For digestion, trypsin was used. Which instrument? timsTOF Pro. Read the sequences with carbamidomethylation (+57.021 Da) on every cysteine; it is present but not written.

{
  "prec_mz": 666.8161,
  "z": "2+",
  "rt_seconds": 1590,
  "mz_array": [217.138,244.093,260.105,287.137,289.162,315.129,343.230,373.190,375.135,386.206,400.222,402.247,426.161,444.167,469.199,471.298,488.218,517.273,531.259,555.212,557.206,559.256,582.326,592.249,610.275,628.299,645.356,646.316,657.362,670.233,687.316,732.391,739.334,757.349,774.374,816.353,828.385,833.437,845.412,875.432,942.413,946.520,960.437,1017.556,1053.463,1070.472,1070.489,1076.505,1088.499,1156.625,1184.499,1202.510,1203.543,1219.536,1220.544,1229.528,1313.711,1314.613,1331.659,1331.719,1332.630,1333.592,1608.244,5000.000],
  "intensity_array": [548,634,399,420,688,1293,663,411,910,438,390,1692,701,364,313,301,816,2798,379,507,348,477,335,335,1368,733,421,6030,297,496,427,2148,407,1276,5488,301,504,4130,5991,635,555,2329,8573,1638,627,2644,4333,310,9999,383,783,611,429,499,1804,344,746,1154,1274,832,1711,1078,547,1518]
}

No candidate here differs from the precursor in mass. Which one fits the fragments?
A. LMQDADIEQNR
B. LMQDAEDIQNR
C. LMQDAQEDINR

(C)
Matches among the b and y ions: 10 for A, 10 for B and 15 for C.

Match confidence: 99%
Assignments:
y9	1088.499
y8	960.437
y5	646.316
y7	845.412
y6	774.374
y9-H2O	1070.489
y4	517.273
parent	1332.630
y3	402.247
y10^2	610.275
int QDA	315.129
y6-NH3	757.349
int MQD	375.135
b4	488.218
y5-H2O	628.299
y2	289.162
int QD	244.093
y10-NH3	1202.510
a2	217.138
y7-NH3	828.385
y10	1219.536
b5	559.256
b6	687.316
b3	373.190
int MQ	260.105
a5	531.259
b7	816.353